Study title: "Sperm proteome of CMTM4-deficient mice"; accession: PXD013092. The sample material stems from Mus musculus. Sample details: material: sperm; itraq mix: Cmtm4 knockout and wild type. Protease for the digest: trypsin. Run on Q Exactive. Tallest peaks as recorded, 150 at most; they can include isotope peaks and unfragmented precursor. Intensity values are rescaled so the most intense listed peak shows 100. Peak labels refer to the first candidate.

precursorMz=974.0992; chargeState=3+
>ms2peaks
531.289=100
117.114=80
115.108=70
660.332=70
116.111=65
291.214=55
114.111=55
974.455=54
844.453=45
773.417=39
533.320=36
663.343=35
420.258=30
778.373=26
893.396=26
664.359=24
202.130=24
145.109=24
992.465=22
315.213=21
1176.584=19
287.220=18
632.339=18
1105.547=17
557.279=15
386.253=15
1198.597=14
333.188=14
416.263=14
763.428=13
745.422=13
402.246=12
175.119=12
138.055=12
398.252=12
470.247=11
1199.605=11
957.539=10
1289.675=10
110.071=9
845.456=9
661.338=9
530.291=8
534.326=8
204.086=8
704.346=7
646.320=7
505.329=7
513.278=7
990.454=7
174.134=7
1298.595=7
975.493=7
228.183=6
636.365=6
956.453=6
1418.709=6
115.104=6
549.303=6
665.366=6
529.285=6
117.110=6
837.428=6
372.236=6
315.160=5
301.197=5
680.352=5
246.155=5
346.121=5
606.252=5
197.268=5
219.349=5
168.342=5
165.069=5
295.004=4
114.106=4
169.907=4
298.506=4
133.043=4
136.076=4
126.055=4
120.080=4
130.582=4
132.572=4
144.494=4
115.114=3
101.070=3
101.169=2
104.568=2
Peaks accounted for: 101.070 Q immonium, 110.071 H immonium, 114.106 reporter ion, 114.111 reporter ion, 115.104 reporter ion, 115.108 reporter ion, 115.114 reporter ion, 116.111 reporter ion, 117.110 reporter ion, 117.114 reporter ion, 120.080 F immonium, 133.043 C(cam) immonium, 145.109 intact tag, 175.119 y1+, 333.188 y3+, 386.253 b2+, 470.247 y4+, 505.329 a3+, 533.320 b3+, 534.326 b3+ isotope, 557.279 y5+, 636.365 a4+, 664.359 b4+, 665.366 b4+ isotope, 704.346 y6+, 745.422 b5-H2O+, 763.428 b5+, 1198.597 y11-CH4SO+, 1199.605 y11-CH4SO+ isotope
First choice: [iTRAQ4plex]-LQFMVQGC[Carbamidomethyl]ENM[Oxidation]C[Carbamidomethyl]PSM[Oxidation]NLFSHGTR
ID confidence: probable
Precursor mass error: +1.4 ppm; Intensity explained: 38%; Cleavages seen: 9 of 22; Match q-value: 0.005; From protein: Acrosomal protein SP-10 (Acrv1, P50289); Location: 224-246; Species: Mus musculus; Precursor neutral mass: 2919.276 Da